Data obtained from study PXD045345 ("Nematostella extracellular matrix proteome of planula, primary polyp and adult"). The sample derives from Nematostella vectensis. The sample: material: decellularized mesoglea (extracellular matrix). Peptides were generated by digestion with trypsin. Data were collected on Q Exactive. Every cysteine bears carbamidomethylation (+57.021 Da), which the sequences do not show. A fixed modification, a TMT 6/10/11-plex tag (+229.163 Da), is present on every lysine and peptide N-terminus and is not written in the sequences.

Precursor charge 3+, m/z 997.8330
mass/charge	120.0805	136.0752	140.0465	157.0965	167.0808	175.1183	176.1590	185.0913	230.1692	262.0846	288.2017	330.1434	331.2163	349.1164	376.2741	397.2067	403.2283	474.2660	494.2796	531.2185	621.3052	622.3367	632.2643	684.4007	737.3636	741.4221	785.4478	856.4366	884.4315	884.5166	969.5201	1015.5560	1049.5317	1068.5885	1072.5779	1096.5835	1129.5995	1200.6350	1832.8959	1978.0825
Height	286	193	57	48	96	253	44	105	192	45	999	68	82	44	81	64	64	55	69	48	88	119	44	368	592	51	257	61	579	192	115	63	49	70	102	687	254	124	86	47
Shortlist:
1) TYQDFLVPSYSGGM[Oxidation]AGGMVTPIADIR, 99%
Precursor error: +1.7 ppm; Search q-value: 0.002; Measured neutral mass: 2990.477 Da
What each peak is: imm(F) = 120.0805 | imm(Y) = 136.0752 | int. PS-CO = 157.0965 | int. PS-H2O = 167.0808 | y1 = 175.1183 | int. PS = 185.0913 | whole tag = 230.1692 | int. GGM[Oxidation] = 262.0846 | y2 = 288.2017 | b1 = 331.2163 | int. SGGM[Oxidation] = 349.1164 | int. PIAD = 397.2067 | y3 = 403.2283 | y4 = 474.2660 | b2 = 494.2796 | b3 = 622.3367 | y6 = 684.4007 | b4 = 737.3636 | y7 = 785.4478 | a5 = 856.4366 | b5 = 884.4315 | y8 = 884.5166 | y9 = 1015.5560 | a7 = 1068.5885 | y10 = 1072.5779 | b7 = 1096.5835 | y11 = 1129.5995 | y12 = 1200.6350